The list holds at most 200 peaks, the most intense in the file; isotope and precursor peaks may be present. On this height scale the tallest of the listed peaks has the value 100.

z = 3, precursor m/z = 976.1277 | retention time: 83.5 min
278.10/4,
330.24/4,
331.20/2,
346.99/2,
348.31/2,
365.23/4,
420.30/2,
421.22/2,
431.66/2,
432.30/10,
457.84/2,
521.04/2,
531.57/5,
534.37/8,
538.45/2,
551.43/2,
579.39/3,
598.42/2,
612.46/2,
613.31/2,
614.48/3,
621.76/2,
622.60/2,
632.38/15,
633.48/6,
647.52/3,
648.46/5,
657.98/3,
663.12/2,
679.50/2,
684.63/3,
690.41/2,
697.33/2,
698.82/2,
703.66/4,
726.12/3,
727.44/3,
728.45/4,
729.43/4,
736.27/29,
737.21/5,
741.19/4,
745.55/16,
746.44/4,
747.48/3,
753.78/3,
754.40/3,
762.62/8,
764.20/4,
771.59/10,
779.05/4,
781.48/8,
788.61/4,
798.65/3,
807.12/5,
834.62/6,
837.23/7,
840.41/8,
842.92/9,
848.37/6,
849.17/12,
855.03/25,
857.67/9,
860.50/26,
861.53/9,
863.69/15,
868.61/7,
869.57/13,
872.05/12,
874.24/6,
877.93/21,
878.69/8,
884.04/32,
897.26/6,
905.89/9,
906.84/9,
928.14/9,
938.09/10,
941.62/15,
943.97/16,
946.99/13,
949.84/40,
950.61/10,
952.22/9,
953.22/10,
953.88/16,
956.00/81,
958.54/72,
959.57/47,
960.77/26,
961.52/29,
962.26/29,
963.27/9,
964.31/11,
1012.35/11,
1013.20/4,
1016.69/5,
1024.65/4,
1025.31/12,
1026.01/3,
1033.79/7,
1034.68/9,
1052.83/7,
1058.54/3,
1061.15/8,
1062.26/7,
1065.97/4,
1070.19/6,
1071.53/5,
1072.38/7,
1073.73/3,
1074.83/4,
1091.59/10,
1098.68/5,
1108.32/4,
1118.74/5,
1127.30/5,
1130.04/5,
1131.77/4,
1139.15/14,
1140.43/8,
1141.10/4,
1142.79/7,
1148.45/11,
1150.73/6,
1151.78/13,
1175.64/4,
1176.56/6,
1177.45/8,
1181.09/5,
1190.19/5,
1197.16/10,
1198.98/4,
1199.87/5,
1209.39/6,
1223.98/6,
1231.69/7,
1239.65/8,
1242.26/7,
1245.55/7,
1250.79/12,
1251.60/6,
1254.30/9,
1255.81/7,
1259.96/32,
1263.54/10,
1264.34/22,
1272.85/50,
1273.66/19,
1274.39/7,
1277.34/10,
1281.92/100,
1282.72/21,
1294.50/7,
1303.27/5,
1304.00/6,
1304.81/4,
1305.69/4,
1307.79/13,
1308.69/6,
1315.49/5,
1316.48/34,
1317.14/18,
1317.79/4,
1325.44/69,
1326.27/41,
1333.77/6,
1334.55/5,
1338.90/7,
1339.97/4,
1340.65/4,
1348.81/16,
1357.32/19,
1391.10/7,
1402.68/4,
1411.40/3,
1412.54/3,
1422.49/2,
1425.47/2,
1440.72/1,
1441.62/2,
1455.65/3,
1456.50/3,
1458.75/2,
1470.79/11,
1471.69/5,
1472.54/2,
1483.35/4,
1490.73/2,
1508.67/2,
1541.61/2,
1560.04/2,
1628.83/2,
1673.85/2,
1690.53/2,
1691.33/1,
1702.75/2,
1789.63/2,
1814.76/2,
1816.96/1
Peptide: NYSPYYNTIDDLKDQIVDLTVGNNK with an aluminium ion in place of three protons (+23.958 Da) (unlocalised) (confidence 90%)
Source protein: Keratin, type I cytoskeletal 9 (KRT9, P35527)
Residues: 200-224
What each peak is: 1281.92 y22++, 1325.44 y23++, 1272.85 y22-H2O++, 884.04 y23+++, 860.50 y8, 855.03 b14-H2O++ or y22+++, 745.55 y7, 632.38 y6, 941.62 y9-H2O, 1139.15 b19-H2O++, 1151.78 y20++, 1148.45 b19++, 432.30 y4, 1091.59 b18++, 905.89 y16++, 928.14 b15++, 861.53 y8 isotope, 1231.69 b10, 1070.19 y19++, 633.48 y6 isotope, 746.44 y7 isotope, 365.23 b3, 278.10 b2, 779.05 y14++

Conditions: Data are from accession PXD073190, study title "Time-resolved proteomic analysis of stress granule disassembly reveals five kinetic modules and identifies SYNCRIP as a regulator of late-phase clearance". Sample: Homo sapiens. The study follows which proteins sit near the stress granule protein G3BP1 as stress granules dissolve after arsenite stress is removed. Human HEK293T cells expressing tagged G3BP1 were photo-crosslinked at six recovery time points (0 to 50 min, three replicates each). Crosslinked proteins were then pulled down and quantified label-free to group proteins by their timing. Sample details: strain: HEK293T; material: stress granule cores (cells); genotype: Halo-FLAG-G3BP1 expression; treatment: sodium arsenite stress then recovery, VL1 UV crosslinking; dose: 300 µM arsenite, 30 min; extract: anti-FLAG immunoprecipitation of G3BP1-proximal proteins. Peptides were generated by digestion with trypsin. Acquired on LTQ Orbitrap with CID. Fragment m/z values are accurate only to about 0.5.